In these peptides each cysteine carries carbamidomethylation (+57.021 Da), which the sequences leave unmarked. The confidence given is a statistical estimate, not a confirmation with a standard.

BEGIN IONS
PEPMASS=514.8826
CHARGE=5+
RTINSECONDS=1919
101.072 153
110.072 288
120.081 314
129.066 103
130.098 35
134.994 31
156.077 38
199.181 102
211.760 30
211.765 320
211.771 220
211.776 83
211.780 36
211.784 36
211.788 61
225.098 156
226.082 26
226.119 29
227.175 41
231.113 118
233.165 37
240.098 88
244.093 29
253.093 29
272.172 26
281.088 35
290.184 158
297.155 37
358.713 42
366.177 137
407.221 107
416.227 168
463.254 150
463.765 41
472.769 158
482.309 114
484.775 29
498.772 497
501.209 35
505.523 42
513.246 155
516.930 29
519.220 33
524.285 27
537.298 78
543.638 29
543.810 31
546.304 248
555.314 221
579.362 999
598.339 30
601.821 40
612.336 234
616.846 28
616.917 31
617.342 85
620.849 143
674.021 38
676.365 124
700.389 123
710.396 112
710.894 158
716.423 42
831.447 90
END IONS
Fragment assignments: 272.172 y2; 482.309 y4; 579.362 y5; 290.184 y5 2+; 716.423 y6; 358.713 y6 2+; 831.447 y7; 416.227 y7 2+; 472.769 y8 2+; 546.304 y9 2+; 407.221 y10 3+; 227.175 b2; 700.389 b6; 463.254 b8 2+; 498.772 b9 2+; 555.314 b10 2+; 612.336 b11 2+; 676.365 b12 2+; 601.821 y10-NH3 2+; 199.181 a2; 225.098 int(N[+0.9840]H-CO); 226.119 int(PQ); 253.093 int(N[+0.9840]H); 297.155 int(PQA); 366.177 int(LN[+0.9840]H); 513.246 int(FLN[+0.9840]H); 524.285 int(PQAIN); 101.072 immonium Q; 110.072 immonium H; 120.081 immonium F
First choice: LLAHQHPQAINQQFLN[+0.9840]HPPIPR
Reliability: 0.99
Other contenders: -
Molecular formula: C117H180N36O30
Matched intensity: 69%
Bond coverage: 14 of 21
Organism: Homo sapiens
Observed mass: 2569.377 Da

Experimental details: The material is from Homo sapiens. Recorded for this sample: strain: U2OS; material: cells; extract: SUMO-modified peptides enriched; method: Q Exactive HF, fractionated; fraction: fraction 6. Proteins were cut into peptides with trypsin. Ions fragmented via HCD.